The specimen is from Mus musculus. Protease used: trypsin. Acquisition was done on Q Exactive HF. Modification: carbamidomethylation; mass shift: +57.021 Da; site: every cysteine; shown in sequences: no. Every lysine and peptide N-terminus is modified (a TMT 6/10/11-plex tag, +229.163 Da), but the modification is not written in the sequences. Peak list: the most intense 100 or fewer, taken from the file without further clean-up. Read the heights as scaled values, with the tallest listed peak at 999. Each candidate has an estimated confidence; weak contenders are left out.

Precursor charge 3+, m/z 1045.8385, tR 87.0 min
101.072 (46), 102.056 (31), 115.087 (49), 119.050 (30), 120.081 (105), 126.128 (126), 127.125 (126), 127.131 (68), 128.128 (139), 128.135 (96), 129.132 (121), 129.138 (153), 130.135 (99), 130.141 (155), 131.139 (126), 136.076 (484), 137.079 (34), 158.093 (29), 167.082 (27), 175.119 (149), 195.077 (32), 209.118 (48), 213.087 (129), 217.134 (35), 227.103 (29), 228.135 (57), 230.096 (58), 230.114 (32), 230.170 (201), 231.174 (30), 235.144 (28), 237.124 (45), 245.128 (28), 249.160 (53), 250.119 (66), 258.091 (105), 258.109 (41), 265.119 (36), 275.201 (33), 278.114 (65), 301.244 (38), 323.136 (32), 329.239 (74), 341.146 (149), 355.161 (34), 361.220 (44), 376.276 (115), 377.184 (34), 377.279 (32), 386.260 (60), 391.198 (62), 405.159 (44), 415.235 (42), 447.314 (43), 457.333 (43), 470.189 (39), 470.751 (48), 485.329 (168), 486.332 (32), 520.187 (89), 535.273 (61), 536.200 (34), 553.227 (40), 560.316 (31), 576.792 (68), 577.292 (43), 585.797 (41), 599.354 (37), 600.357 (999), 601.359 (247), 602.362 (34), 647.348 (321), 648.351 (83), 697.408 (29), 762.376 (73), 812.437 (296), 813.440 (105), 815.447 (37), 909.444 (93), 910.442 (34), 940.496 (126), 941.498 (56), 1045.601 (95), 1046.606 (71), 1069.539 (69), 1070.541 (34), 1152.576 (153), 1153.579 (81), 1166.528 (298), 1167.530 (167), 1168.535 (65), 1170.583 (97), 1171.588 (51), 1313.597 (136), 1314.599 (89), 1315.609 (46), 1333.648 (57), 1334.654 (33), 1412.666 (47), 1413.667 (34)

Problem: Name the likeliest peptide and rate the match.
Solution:
1. VGVDPDQETYINYVFPCFDSAQSVR (near certain, 99%)

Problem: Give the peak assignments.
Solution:
600.357	b4
136.076	Imm-Y
647.348	y6
1166.528	y10
812.437	b6
601.359	b4 13C
230.170	intact tag
485.329	b3
1167.530	y10 13C
130.141	reporter
129.138	reporter
1152.576	b9-H2O
175.119	y1
341.146	internal-PDQ
128.128	reporter
1313.597	y11
213.087	internal-DP
940.496	b7
126.128	reporter
131.139	reporter
127.125	reporter
129.132	reporter
120.081	Imm-F
813.440	b6 13C
258.091	internal-PC
130.135	reporter
1170.583	b9
128.135	reporter
909.444	y8
520.187	internal-PCFD
1314.599	y11 13C
648.351	y6 13C
1153.579	b9-H2O 13C
329.239	b1
762.376	y7
1069.539	b8
127.131	reporter
250.119	internal-NY-CO
1168.535	y10 13C2
278.114	internal-NY
391.198	internal-YIN
386.260	b2
230.096	internal-PC-CO
228.135	internal-IN
1333.648	b10
941.498	b7 13C
1171.588	b9 13C
1412.666	y12
101.072	Imm-Q
1315.609	y11 13C2
237.124	internal-TY-CO
405.159	internal-FPC
361.220	y3
457.333	a3
258.109	internal-QE
470.189	internal-PDQE
301.244	a1
265.119	internal-TY
217.134	internal-FP-CO
910.442	y8 13C
137.079	Imm-Y 13C
602.362	b4 13C2
377.184	internal-NYV
1070.541	b8 13C
1413.667	y12 13C
1334.654	b10 13C
486.332	b3 13C
230.114	internal-QE-CO
102.056	Imm-E
560.316	y5
231.174	intact tag 13C
697.408	b5
158.093	y1-NH3
245.128	internal-FP

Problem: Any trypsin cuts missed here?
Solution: None present.

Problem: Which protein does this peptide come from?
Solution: Leucine-rich PPR motif-containing protein, mitochondrial (Lrpprc, Q6PB66), residues 467 to 491.

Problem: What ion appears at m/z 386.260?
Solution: The signal at m/z 386.260 corresponds to b2, namely the first 2 residues (VG), charge 1+.